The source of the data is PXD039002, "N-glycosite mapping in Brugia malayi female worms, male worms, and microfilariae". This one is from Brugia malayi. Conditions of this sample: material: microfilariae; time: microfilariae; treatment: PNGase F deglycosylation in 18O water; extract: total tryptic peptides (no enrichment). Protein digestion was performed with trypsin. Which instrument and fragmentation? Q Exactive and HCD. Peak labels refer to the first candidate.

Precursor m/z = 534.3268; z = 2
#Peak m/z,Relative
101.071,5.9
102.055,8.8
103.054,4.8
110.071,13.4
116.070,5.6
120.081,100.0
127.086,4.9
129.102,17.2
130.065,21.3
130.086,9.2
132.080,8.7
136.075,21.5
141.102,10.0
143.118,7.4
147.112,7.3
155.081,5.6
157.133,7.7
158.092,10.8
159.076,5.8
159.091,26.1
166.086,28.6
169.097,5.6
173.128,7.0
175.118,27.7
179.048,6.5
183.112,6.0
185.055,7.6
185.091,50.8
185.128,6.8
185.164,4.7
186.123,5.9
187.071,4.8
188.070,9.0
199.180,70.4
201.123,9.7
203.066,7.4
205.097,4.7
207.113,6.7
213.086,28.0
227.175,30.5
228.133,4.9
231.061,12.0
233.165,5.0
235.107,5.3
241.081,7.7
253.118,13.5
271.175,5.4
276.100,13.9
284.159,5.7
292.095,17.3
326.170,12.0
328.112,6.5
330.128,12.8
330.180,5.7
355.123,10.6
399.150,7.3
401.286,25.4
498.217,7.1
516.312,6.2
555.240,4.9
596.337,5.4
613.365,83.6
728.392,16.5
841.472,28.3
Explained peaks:
mz,ion
175.118,y1 +R
401.286,y3 +LL
516.312,y4 +D
613.365,y5 +P
728.392,y6 +D
841.472,y7 +L
227.175,b2 +LL
158.092,y1-NH3
271.175,y2-NH3
596.337,y5-NH3
199.180,a2
326.170,internal LDP
328.112,internal DPD
Peptide matches:
- LLLDPDLLR, probability 99%
Modified residues: none
Formula: C49H86N12O14
Monoisotopic mass: 1066.6386 Da
Intensity explained: 34%
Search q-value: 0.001